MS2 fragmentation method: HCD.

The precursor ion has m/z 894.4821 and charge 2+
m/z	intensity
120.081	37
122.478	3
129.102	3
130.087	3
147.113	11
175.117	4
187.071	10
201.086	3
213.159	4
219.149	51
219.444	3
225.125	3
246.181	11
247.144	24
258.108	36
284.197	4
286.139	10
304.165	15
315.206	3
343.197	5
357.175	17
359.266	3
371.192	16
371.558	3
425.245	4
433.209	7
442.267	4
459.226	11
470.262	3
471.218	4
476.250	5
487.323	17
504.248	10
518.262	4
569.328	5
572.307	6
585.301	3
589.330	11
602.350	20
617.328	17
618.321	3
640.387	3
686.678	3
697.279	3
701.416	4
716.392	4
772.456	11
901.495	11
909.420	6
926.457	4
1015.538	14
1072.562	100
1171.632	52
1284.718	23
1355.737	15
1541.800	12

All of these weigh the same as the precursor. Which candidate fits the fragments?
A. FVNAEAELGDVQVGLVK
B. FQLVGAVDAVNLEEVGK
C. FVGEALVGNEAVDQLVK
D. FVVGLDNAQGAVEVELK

Answer: C

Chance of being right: 99%
Fragment annotation: y10 (1072.562), y11 (1171.632), a2 (219.149), imm F (120.081), GEA internal (258.108), b2 (247.144), y12 (1284.718), y5 (602.350), DQL internal (357.175), y4 (487.323), b6 (617.328), GEAL internal (371.192), b3 (304.165), y13 (1355.737), y9 (1015.538), y15 (1541.800), y2 (246.181), y1 (147.113), y8 (901.495), y7 (772.456), a6 (589.330), GE internal (187.071), VGE internal (286.139), b5 (504.248), b4 (433.209), a5 (476.250), LV internal (213.159), b7 (716.392), y6 (701.416), ALV internal (284.197), EA internal (201.086), y3 (359.266), y1-NH3 (130.087), y1-H2O (129.102)